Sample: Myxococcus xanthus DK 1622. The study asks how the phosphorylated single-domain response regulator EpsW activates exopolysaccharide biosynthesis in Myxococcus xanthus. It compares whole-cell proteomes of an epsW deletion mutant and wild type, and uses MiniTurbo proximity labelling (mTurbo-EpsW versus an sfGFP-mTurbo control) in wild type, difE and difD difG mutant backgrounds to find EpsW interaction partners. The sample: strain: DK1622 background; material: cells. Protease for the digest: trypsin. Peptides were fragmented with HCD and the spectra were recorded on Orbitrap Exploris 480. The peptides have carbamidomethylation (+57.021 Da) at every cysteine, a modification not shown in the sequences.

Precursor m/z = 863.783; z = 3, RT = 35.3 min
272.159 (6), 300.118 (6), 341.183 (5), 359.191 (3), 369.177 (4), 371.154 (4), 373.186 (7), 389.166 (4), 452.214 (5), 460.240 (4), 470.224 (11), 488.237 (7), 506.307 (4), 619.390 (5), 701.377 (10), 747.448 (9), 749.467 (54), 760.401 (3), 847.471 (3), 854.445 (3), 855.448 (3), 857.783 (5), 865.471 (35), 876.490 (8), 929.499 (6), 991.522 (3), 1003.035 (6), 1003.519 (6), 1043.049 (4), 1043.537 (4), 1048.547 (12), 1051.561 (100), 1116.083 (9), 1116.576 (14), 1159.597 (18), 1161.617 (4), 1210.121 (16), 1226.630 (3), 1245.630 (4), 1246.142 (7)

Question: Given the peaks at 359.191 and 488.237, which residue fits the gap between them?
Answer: Peak-to-peak difference 129.046; matches glutamate (E), residue mass 129.043.

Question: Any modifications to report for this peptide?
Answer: No, none to report.

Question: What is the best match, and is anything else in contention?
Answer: VATSEPFQPLRDSLGDEGALAFIR
Posterior probability: 0.99
Not ruled out: none

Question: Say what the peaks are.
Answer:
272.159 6 b3
300.118 6 n/a
341.183 5 b4-H2O
359.191 3 b4
369.177 4 n/a
371.154 4 n/a
373.186 7 int PFQ
389.166 4 int ATSE
452.214 5 n/a
460.240 4 a5
470.224 11 b5-H2O
488.237 7 b5
506.307 4 y4
619.390 5 y5
701.377 10 n/a
747.448 9 y7
749.467 54 n/a
760.401 3 y14^2
847.471 3 n/a
854.445 3 n/a
855.448 3 n/a
857.783 5 p-H2O^3
865.471 35 y16^2
876.490 8 y8
929.499 6 y17^2
991.522 3 y9
1003.035 6 y18^2
1003.519 6 n/a
1043.049 4 y19-NH3^2
1043.537 4 n/a
1048.547 12 y10
1051.561 100 y19^2
1116.083 9 y20^2
1116.576 14 y20^2 13C
1159.597 18 y21^2
1161.617 4 y11
1210.121 16 y22^2
1226.630 3 b11
1245.630 4 y23^2
1246.142 7 y23^2 13C

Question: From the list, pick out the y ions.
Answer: y4, y5, y7, y8, y9, y10, y11, y14, y16, y17, y18, y19, y20, y21, y22 and y23.